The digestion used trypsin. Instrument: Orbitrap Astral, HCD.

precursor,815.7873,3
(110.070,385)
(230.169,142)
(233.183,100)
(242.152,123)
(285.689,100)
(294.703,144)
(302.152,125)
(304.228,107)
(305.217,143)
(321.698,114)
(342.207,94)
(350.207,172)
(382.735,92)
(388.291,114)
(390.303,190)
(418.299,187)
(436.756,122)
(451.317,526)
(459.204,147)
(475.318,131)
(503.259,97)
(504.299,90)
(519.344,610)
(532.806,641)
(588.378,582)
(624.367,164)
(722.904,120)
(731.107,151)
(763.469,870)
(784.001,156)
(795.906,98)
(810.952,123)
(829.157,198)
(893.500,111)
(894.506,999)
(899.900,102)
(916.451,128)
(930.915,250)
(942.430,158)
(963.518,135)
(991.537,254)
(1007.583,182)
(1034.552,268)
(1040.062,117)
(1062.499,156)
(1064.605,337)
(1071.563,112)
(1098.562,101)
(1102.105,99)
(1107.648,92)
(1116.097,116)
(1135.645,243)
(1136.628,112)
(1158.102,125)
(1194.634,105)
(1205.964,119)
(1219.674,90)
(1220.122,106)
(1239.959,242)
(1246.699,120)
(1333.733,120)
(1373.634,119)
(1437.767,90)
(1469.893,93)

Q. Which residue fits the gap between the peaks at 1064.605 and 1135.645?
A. The residue matching the gap of 71.040 is alanine (A), residue mass 71.037.

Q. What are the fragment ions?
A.
mz,ion
110.070,imm. H
302.152,internal-MLG
350.207,y(3)-H2O++
390.303,a(1)
418.299,b(1)
451.317,y(1)
519.344,b(2)
588.378,y(2)
763.469,b(4)
894.506,b(5)
963.518,y(5)-CH4SO
1007.583,b(6)
1034.552,y(6)-CH4SO
1064.605,b(7)
1098.562,y(6)
1107.648,a(8)
1135.645,b(8)
1246.699,y(8)-CH4SO

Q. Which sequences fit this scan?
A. (+304.21)-LTPFMLGALVAM(+15.99)YEHK(+304.21)
Assignment confidence: firm

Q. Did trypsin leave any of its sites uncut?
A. Missed sites: 0.

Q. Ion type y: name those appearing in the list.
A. y1, y2 and y6.